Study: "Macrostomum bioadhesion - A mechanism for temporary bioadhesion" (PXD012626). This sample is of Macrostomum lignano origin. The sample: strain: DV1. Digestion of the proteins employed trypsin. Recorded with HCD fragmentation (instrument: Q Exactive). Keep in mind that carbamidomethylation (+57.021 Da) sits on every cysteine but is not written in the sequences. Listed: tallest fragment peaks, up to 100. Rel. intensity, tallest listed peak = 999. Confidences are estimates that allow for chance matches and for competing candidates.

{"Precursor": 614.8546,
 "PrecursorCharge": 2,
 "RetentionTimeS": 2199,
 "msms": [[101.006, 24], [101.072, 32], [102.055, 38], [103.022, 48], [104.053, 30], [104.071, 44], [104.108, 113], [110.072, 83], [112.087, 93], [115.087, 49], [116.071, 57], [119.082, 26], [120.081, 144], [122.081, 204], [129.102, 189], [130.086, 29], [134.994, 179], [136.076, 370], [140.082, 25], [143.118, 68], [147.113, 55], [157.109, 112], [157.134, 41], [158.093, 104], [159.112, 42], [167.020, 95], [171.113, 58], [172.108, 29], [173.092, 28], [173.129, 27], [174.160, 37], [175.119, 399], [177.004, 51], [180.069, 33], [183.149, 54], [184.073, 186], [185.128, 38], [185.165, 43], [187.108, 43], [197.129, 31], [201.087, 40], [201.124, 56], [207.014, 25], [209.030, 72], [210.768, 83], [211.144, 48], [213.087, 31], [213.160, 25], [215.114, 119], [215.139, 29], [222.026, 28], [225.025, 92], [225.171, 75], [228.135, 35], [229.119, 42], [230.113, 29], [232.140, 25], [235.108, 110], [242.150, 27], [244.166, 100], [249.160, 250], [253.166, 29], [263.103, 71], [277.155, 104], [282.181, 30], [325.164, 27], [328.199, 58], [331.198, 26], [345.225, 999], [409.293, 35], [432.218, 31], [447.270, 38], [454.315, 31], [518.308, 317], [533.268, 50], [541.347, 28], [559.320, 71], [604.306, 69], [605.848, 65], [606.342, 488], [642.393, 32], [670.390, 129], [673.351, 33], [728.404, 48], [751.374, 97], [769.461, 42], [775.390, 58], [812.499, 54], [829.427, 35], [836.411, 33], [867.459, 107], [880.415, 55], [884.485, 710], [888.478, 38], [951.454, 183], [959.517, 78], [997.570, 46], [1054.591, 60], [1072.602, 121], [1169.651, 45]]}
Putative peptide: RLAISEVDLGR, 99%
PTMs: none; Formula: C52H93N17O17; Monoisotopic mass: 1227.6935 Da; Explained intensity: 48%; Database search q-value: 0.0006; Measured neutral mass: 1227.695 Da; Residues whose order the peaks leave open: none
Fragment annotation: 345.225 = y3; 884.485 = b8; 606.342 = parent-NH3++; 175.119 = y1; 670.390 = b6; 1072.602 = y10; 215.114 = y2-NH3; 157.109 = y1-H2O; 867.459 = b8-NH3; 158.093 = y1-NH3; 112.087 = immonium R-NH3; 959.517 = y9; 559.320 = y5; 143.118 = internal LG-CO; 605.848 = parent-H2O++; 1054.591 = b10; 775.390 = y7; 171.113 = internal LG; 328.199 = y3-NH3; 201.124 = internal IS; 997.570 = b9; 229.119 = internal EV; 769.461 = b7; 157.134 = internal LA-CO; 102.055 = immonium E; 185.128 = internal LA; 888.478 = y8; 642.393 = a6; 454.315 = b4; 253.166 = b2-NH3; 541.347 = b5; 173.129 = internal IS-CO; 232.140 = y2